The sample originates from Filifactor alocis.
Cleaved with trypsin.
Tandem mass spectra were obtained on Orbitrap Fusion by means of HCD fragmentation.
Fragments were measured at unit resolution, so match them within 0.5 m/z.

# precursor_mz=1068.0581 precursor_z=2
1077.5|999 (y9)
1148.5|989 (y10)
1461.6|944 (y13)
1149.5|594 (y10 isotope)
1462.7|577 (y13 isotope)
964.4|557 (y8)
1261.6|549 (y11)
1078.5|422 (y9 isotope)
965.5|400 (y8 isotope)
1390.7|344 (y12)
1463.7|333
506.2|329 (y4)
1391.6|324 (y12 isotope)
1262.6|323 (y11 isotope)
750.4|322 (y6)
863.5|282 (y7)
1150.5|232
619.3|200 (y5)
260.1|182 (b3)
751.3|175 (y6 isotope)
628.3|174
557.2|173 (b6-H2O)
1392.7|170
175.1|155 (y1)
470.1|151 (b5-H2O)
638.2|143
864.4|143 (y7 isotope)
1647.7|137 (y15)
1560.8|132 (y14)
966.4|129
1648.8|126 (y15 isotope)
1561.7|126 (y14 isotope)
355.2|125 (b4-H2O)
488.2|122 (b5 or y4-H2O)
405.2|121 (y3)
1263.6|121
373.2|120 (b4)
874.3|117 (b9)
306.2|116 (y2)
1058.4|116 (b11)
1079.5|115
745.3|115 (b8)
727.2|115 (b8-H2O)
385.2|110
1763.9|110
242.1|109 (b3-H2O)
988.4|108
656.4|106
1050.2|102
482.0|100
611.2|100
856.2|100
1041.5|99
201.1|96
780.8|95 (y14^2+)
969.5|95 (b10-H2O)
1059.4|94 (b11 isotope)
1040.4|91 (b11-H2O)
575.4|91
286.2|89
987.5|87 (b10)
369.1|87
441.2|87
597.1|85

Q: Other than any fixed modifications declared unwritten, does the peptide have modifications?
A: Modifications to report: none.

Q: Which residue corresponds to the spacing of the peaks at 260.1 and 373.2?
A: Delta = 113.1; match: leucine or isoleucine (L/I) (residue mass 113.1).

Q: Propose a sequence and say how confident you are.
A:
* DGSIDSVAELALTLMLTVMR | confident

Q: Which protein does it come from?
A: 2-oxoglutarate reductase (pdxB, D6GSV7), residues 93 to 112.

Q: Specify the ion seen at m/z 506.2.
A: That peak, m/z 506.2, is y4: the last 4 residues (TVMR), charge 1+.

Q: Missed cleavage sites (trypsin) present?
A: Missed sites: 0.